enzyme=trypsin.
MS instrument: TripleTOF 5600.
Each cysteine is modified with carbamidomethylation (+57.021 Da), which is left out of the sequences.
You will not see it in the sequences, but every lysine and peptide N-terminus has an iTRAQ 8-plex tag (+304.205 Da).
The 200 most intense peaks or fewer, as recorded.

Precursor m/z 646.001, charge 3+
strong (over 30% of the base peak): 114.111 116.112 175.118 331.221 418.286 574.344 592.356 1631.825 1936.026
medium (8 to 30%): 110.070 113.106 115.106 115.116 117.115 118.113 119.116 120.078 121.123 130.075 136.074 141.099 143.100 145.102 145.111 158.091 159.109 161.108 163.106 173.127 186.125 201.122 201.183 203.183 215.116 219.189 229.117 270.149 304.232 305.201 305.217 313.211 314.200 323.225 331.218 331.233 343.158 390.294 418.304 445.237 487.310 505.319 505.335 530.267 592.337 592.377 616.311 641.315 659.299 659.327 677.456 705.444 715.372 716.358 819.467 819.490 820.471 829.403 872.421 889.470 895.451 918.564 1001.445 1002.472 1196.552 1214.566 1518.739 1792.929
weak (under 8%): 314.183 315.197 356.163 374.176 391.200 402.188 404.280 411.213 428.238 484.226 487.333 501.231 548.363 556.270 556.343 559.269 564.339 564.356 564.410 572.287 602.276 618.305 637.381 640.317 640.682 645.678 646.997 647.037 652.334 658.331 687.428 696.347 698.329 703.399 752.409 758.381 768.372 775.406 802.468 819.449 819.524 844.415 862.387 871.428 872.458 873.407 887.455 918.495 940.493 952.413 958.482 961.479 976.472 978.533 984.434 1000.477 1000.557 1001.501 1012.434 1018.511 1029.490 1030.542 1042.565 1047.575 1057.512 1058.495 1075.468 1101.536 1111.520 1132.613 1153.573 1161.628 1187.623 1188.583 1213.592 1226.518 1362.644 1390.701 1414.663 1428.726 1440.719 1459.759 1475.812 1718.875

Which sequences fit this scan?
LSSINVENVETN[Deamidated]RR
Match confidence: 98%

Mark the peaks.
- y1, 175.118
- y2, 331.221
- y6, 775.406
- y7, 889.470
- y7^2, 445.237
- y8, 1018.511
- y9^2, 559.269
- y10^2, 616.311
- y12^2, 716.358
- y13, 1518.739
- b1, 418.304
- b2, 505.335
- b3, 592.356
- b4, 705.444
- b5, 819.490
- b6, 918.564
- b7, 1047.575
- b8, 1161.628
- y1-NH3, 158.091
- y2-H2O, 313.211
- y2-NH3, 314.200
- y3-H2O, 428.238
- y3-NH3^2, 215.116
- y4-NH3, 530.267
- y5-H2O, 658.331
- y5-NH3, 659.299
- y6-NH3, 758.381
- y7-H2O, 871.428
- y7-NH3, 872.421
- y8-H2O, 1000.477
- y8-NH3, 1001.445
- y8-NH3^2, 501.231
- y10-H2O, 1213.592
- y10-NH3, 1214.566
- y12-NH3, 1414.663
- b2-H2O, 487.310
- b3-H2O, 574.344
- b4-H2O, 687.428
- b5-NH3, 802.468
- b7-NH3, 1030.542
- b13-H2O^2, 872.458
- a1, 390.294
- a3, 564.356
- a4, 677.456
- precursor, 1936.026
- internal-NVE, 343.158
- cleaved tag, 305.217
- reporter ion, 113.106
- reporter ion, 114.111
- reporter ion, 115.106
- reporter ion, 115.116
- reporter ion, 116.112
- reporter ion, 117.115
- reporter ion, 118.113
- reporter ion, 119.116
- reporter ion, 121.123